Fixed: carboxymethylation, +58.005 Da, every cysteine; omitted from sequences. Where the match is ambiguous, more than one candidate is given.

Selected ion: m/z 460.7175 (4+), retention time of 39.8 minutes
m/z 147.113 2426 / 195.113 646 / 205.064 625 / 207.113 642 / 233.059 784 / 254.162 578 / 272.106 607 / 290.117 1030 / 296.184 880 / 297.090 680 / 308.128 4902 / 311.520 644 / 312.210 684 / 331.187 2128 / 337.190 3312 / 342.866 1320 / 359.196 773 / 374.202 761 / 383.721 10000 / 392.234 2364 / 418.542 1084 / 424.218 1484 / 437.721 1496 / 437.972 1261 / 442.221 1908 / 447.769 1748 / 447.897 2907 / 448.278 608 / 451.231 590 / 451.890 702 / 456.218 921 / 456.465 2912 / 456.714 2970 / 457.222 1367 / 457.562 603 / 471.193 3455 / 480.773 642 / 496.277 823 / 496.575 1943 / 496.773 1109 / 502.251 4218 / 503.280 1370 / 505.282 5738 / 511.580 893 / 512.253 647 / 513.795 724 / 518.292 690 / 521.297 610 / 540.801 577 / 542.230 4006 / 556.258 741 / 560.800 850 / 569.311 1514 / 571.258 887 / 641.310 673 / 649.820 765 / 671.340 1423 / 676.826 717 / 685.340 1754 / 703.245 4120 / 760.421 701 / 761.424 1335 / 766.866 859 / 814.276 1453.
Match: RRPQLDKDQCAYCK
Posterior probability: 0.99
Formula: C75H122N24O26S2
Intensity explained: 60%
Backbone bonds with an ion: 8 of 13
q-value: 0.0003
Neutral mass: 1838.841 Da
Assignments: 147.113 y1; 308.128 y2; 471.193 y3; 542.230 y4; 703.245 y5; 383.721 b6(2+); 447.769 b7(2+); 505.282 b8(2+); 337.190 b8(3+); 569.311 b9(2+); 649.820 b10(2+); 685.340 b11(2+); 766.866 b12(2+); 511.580 b12(3+); 290.117 y2-H2O; 814.276 y6-NH3; 296.184 b2-NH3; 521.297 b4-NH3; 496.277 b8-H2O(2+); 496.773 b8-NH3(2+); 560.800 b9-NH3(2+); 641.310 b10-NH3(2+); 676.826 b11-NH3(2+); 456.218 prec-H2O(4+); 456.465 prec-NH3(4+); 205.064 int CA-CO; 233.059 int CA; 254.162 int RP; 456.714 prec-NH3(4+) 13C

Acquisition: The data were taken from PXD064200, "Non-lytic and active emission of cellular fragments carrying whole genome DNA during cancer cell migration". The sample under study is from Mus musculus. Digestion: trypsin. Mass spectrometer: Orbitrap Fusion.